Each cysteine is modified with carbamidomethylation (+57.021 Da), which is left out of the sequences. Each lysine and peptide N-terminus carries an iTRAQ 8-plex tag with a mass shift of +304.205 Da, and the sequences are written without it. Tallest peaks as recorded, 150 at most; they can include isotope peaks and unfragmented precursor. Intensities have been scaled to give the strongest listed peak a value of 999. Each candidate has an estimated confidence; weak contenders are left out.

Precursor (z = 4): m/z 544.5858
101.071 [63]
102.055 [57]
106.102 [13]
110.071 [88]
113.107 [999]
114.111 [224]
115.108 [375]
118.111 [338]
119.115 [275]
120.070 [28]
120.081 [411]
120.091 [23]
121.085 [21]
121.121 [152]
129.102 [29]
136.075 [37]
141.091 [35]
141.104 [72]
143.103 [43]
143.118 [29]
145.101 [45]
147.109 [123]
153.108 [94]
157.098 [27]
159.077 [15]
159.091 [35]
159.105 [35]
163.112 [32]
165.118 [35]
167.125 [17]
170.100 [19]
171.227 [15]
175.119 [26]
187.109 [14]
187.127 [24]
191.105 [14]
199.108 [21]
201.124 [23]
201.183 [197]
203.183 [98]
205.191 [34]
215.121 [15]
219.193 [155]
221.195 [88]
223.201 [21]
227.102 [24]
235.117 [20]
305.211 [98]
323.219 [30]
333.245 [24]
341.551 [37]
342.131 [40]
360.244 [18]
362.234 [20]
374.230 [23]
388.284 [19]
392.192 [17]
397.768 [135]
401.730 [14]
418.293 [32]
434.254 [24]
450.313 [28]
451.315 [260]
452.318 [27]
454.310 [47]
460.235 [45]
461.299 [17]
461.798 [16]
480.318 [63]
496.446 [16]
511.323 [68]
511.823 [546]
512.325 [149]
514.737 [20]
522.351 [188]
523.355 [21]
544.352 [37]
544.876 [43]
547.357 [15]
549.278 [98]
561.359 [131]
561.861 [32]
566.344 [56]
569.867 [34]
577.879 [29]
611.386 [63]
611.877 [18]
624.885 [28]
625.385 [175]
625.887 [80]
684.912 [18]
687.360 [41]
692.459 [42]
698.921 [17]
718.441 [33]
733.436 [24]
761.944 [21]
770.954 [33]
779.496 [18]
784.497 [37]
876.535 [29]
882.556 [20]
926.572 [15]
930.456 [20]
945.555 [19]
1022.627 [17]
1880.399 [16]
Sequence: GKLDVQFSGLAK
How sure: 99%
Runners-up: none in contention
Modifications: only the fixed ones; Elemental formula: C78[13C]21H167N24[15N]3O26; Matched intensity: 57%; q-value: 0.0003; Observed mass: 2174.314 Da; Order not shown by the fragments: none
Annotation: 101.071 -> imm Q, 113.107 -> tag reporter, 114.111 -> tag reporter, 115.108 -> tag reporter, 118.111 -> tag reporter, 119.115 -> tag reporter, 121.121 -> tag reporter, 305.211 -> tag ion, 362.234 -> b_1, 397.768 -> b_2^2+, 451.315 -> y_1, 452.318 -> y_1 isotope, 454.310 -> b_3^2+, 511.823 -> b_4^2+, 512.325 -> b_4^2+ isotope, 522.351 -> y_2, 523.355 -> y_2 isotope, 561.359 -> b_5^2+, 561.861 -> b_5^2+ isotope, 625.385 -> b_6^2+, 625.887 -> b_6^2+ isotope, 692.459 -> y_4, 698.921 -> b_7^2+, 733.436 -> b_8-H2O^2+, 761.944 -> b_9-H2O^2+, 770.954 -> b_9^2+, 779.496 -> y_5, 926.572 -> y_6, 1022.627 -> b_4

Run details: The sample was obtained from Capra hircus. Recorded for this sample: strain: Anhui white goat; material: ovary; itraq mix: prepubertal and pubertal ovaries. Peptides were produced with trypsin as the protease. The instrument was Q Exactive HF.